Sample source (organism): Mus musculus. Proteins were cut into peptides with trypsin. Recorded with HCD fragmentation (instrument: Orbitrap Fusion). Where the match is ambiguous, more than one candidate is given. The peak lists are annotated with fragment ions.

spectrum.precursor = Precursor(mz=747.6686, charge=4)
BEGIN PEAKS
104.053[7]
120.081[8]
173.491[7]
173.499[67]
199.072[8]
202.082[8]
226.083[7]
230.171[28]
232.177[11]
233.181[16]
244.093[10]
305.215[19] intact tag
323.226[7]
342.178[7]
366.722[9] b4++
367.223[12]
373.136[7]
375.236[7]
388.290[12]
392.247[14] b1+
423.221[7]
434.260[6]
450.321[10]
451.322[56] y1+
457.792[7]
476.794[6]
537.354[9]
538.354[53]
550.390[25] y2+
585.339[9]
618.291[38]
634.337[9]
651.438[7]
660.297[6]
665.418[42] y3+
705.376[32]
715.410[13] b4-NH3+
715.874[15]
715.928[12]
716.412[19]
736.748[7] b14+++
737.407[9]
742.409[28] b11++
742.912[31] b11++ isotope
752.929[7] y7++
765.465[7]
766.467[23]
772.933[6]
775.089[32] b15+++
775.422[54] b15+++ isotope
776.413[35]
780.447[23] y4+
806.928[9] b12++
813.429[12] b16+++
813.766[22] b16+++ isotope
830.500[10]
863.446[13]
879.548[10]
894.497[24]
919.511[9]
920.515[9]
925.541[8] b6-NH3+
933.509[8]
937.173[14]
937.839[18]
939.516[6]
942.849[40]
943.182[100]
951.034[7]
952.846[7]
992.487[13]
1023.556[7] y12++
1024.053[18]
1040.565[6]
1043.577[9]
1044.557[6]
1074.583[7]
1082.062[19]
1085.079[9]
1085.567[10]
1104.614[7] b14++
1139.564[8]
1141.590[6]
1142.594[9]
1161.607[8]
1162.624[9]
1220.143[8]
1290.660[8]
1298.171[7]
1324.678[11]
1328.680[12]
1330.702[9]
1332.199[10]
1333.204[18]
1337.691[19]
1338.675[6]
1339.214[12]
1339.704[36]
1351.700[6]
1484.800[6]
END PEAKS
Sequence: (+304.21)-SPSRPLPEVTDEYK(+304.21)N(+0.98)DVK(+304.21) 99%
Chemical formula: C114[13C]21H218N26[15N]6O42; Calculated monoisotopic mass: 2986.6433 Da; Share of listed intensity explained: 27%; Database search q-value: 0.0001